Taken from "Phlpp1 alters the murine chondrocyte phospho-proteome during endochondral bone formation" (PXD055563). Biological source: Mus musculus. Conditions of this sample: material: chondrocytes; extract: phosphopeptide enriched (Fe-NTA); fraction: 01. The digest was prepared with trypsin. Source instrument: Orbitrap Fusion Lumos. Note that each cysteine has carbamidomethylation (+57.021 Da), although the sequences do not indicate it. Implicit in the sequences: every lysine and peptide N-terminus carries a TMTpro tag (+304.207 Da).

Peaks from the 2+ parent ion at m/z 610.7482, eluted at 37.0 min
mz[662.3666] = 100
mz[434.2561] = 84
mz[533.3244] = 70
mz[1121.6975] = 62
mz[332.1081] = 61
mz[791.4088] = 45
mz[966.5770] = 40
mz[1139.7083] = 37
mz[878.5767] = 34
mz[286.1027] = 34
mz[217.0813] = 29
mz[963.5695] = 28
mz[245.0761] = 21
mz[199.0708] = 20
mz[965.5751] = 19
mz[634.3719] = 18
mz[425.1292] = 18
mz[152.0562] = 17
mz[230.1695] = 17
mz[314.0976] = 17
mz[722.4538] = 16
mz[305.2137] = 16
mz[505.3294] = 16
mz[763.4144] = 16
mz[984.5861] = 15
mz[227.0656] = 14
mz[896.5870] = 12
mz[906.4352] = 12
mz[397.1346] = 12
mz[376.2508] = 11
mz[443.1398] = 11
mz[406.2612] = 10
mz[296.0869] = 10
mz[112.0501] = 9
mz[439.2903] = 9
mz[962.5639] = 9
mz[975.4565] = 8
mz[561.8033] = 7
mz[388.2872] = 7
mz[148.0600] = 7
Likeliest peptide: EVEEDS(ph)E
Posterior probability: 99%
Mods: phosphorylation on S6; Molecular formula: C40[13C]7H75N8[15N]2O25P; Error: +0.0 ppm; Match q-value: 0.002; Cleavage: one end was not made by the enzyme; Order taken from the database: none
Ion assignments:
mz[662.3666] = 100 "b3"
mz[434.2561] = 84 "b1"
mz[533.3244] = 70 "b2"
mz[1121.6975] = 62 "unassigned"
mz[332.1081] = 61 "y3-H3PO4"
mz[791.4088] = 45 "b4"
mz[966.5770] = 40 "unassigned"
mz[1139.7083] = 37 "unassigned"
mz[878.5767] = 34 "unassigned"
mz[286.1027] = 34 "unassigned"
mz[217.0813] = 29 "y2-H3PO4"
mz[963.5695] = 28 "unassigned"
mz[245.0761] = 21 "internal-ED"
mz[199.0708] = 20 "unassigned"
mz[965.5751] = 19 "unassigned"
mz[634.3719] = 18 "a3"
mz[425.1292] = 18 "unassigned"
mz[152.0562] = 17 "unassigned"
mz[230.1695] = 17 "unassigned"
mz[314.0976] = 17 "unassigned"
mz[722.4538] = 16 "unassigned"
mz[305.2137] = 16 "whole tag"
mz[505.3294] = 16 "a2"
mz[763.4144] = 16 "a4"
mz[984.5861] = 15 "unassigned"
mz[227.0656] = 14 "internal-ED-H2O"
mz[896.5870] = 12 "unassigned"
mz[906.4352] = 12 "b5"
mz[397.1346] = 12 "unassigned"
mz[376.2508] = 11 "unassigned"
mz[443.1398] = 11 "unassigned"
mz[406.2612] = 10 "a1"
mz[296.0869] = 10 "unassigned"
mz[112.0501] = 9 "unassigned"
mz[439.2903] = 9 "unassigned"
mz[962.5639] = 9 "unassigned"
mz[975.4565] = 8 "b6-H3PO4"
mz[561.8033] = 7 "unassigned"
mz[388.2872] = 7 "unassigned"
mz[148.0600] = 7 "y1"